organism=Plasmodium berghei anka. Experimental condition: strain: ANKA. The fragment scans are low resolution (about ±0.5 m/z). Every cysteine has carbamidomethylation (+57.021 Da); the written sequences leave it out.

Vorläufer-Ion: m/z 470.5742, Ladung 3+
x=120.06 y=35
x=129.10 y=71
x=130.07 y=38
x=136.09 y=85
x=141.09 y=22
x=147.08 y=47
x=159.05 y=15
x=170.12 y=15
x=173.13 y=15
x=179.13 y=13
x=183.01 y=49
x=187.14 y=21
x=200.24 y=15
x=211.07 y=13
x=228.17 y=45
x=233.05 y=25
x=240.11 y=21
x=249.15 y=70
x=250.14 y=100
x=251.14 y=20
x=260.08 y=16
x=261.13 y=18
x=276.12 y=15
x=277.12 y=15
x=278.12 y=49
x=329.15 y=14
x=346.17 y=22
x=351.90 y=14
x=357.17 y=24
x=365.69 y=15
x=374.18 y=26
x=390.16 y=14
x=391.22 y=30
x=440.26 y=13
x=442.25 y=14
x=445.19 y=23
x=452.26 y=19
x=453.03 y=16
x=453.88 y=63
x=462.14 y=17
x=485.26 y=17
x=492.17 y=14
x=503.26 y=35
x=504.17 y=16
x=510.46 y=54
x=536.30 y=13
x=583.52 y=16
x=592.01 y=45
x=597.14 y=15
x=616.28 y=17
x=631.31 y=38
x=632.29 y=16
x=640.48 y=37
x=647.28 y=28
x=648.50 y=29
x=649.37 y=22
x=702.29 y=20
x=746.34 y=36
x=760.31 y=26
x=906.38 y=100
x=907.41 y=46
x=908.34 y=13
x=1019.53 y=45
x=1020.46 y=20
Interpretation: INYICDKENIK
Confidence in the match: 99%
Runners-up: n/a
Modifications: only the fixed ones | Calculated mass: 1408.7021 Da | Precursor error: -0.9 ppm | Intensity explained: 44% | Bonds covered: 9 of 10
Peak assignments:
| m/z | ion |
|---|---|
| 129.10 | y1-H2O |
| 136.09 | imm(Y) |
| 147.08 | y1 |
| 211.07 | b2-NH3 or y5³⁺ |
| 228.17 | b2 |
| 260.08 | y2 |
| 357.17 | y3-NH3 |
| 374.18 | y3 |
| 390.16 | b6²⁺ |
| 391.22 | b3 |
| 453.88 | y7²⁺ |
| 485.26 | y4-H2O |
| 503.26 | y4 |
| 510.46 | y8²⁺ |
| 592.01 | y9²⁺ |
| 631.31 | y5 |
| 746.34 | y6 |
| 906.38 | y7 |
| 1019.53 | y8 |
| 1020.46 | y8 13C |